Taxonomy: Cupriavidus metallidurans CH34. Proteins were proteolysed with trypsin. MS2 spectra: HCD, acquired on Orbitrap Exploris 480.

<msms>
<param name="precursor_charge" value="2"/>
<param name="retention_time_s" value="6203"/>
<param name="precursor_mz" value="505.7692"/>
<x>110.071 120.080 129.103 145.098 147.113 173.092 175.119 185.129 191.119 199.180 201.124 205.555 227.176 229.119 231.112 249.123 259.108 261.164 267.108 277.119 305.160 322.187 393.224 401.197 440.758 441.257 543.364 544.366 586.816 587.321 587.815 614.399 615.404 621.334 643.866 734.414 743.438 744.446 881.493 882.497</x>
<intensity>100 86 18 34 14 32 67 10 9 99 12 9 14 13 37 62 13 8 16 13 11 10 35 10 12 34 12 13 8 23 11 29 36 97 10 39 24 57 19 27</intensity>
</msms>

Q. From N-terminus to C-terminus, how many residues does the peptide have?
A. The peptide has 8 residues.

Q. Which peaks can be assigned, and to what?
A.
- imm F, 120.08
- y1, 175.12
- a2, 249.12
- b2-H2O, 259.11
- b2, 277.12
- y2-NH3, 305.16
- y2, 322.19
- y3, 393.22
- y5, 621.33
- y6, 734.41
- y7, 881.49

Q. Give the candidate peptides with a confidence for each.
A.
1. EFIDLAFR, probability 99%

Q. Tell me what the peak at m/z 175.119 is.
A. What appears at m/z 175.119 is y1, namely the last residue (R), charge 1+.

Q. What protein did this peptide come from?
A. Rad50/SbcC-type AAA domain-containing protein (Rmet_2830, Q1LJH3), residues 550 to 557.

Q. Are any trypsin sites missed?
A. No site was missed.

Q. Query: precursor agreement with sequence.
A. Calc. m/z 505.7689, error +0.6 ppm.